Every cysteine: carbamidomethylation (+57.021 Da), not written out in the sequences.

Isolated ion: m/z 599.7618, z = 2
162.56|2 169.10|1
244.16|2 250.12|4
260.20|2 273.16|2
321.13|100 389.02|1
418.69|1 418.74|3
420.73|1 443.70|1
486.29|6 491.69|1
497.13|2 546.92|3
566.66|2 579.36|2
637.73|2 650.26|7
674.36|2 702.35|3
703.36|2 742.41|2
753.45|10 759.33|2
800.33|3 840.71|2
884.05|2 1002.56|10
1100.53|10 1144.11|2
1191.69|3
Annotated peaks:
y2 260.20
y4 486.29
y7 753.45
Peptide matches:
- T(+79.97)PS(+79.97)PGLPELK: high
Mass error: +0.6 ppm; Matched intensity: 9%; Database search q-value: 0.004

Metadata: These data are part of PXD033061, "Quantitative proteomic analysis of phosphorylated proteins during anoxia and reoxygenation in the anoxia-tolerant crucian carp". The sample derives from Carassius carassius. Sample conditions: material: brain; extract: phosphopeptides (TiO2 enrichment). Digest: trypsin. The instrument in this experiment was Q Exactive.